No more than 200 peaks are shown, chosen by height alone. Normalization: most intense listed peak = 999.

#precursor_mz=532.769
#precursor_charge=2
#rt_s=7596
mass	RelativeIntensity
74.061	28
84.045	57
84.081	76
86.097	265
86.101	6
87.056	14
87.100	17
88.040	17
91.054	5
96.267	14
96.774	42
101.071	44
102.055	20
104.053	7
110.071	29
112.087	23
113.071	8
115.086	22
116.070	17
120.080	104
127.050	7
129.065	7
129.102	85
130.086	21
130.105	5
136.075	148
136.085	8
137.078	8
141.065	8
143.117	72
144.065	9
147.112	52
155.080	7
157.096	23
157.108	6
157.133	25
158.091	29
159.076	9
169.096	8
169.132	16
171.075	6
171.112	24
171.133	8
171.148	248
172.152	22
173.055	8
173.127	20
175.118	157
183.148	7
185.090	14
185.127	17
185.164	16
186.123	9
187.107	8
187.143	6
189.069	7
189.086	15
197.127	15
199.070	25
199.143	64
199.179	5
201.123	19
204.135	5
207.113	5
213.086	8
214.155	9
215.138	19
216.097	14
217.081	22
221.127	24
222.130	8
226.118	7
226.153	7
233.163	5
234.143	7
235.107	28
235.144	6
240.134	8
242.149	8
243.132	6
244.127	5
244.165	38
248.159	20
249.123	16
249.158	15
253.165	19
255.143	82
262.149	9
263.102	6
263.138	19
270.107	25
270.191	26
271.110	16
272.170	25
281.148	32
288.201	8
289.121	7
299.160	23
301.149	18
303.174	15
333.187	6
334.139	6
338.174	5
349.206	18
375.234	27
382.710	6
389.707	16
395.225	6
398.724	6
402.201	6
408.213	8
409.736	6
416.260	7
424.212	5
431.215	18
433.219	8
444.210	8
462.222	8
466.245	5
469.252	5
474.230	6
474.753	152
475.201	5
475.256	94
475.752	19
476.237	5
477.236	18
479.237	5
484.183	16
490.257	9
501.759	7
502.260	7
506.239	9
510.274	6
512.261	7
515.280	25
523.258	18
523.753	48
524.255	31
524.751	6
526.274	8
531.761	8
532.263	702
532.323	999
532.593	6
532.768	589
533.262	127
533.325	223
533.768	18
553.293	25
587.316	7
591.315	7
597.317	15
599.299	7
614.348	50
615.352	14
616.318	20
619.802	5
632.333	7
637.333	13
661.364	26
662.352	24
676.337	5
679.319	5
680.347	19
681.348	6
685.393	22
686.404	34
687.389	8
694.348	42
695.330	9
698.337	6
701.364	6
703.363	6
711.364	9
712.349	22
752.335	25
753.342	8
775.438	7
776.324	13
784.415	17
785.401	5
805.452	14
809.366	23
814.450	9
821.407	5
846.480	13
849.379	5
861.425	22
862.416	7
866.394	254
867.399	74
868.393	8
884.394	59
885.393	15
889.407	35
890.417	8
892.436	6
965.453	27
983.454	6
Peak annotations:
  175.118 y1 +R
  262.149 y2 +S
  375.234 y3 +L
  490.257 y4 +D
  637.333 y5 +F
  694.348 y6 +G
  809.366 y7 +N(deam)
  866.394 y8 +G
  965.453 y9 +V
  199.143 b2 +VV
  157.108 y1-H2O
  158.091 y1-NH3
  676.337 y6-H2O
  849.379 y8-NH3
  474.230 y9-H2O++
  171.148 a2
  532.768 precursor++
  86.097 immonium L/I
  88.040 immonium D
  112.087 immonium R-NH3
  120.080 immonium F
  87.100 immonium L/I M+1
  172.152 a2 M+1
  867.399 y8 M+1
Sequence: VVGN(deam)GFDLSR 99%
Modified residues: deamidation on N4 | Chemical formula: C46H73N13O16 | Calculated monoisotopic mass: 1063.5298 Da | Explained intensity: 28% | Residues the ladder does not order: none

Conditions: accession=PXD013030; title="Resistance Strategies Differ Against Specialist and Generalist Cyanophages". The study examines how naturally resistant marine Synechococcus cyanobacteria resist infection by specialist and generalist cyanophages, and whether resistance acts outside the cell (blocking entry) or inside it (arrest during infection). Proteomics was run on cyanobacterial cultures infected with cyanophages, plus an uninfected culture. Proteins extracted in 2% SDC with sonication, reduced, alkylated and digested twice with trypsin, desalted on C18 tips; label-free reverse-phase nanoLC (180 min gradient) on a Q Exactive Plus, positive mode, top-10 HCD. Experimental condition: organism: Synechococcus; treatment: cyanophage infection. The peptides result from digestion with trypsin. Which fragmentation method? HCD.